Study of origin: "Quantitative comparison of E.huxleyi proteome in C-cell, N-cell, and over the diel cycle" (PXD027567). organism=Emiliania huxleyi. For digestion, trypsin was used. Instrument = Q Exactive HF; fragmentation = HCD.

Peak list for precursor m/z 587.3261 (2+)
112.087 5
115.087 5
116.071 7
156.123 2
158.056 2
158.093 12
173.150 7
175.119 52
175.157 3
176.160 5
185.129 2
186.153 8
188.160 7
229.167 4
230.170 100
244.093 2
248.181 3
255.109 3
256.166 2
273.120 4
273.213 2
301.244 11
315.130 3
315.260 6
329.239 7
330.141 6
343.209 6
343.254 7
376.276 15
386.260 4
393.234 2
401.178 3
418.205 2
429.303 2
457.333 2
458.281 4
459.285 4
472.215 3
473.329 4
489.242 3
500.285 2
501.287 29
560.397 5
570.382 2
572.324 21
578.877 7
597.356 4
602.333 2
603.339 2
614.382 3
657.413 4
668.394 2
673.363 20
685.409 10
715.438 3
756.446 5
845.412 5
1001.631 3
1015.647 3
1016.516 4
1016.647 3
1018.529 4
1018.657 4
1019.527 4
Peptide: (+229.16)-VGDAIAAGDR
Assignment confidence: 99%
Next best: n/a
PTMs: a TMT 6/10/11-plex tag on the N-terminus | Matched intensity: 65% | Cleavages seen: 7 of 9 | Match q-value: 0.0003 | Residues the ladder does not order: A7-D9
Fragment matches: [(230.170, "whole tag"), (175.119, "y1"), (501.287, "b3"), (572.324, "b4"), (673.363, "y7"), (158.093, "y1-NH3"), (301.244, "a1"), (685.409, "b5"), (329.239, "b1"), (330.141, "y3-NH3"), (845.412, "y9"), (756.446, "b6"), (112.087, "imm. R-NH3"), (657.413, "a5"), (273.120, "y2-NH3"), (386.260, "b2"), (401.178, "y4-NH3"), (315.130, "internal-AAGD"), (489.242, "y5"), (472.215, "y5-NH3"), (244.093, "internal-GDA"), (256.166, "internal-AIA"), (185.129, "internal-AI"), (418.205, "y4")]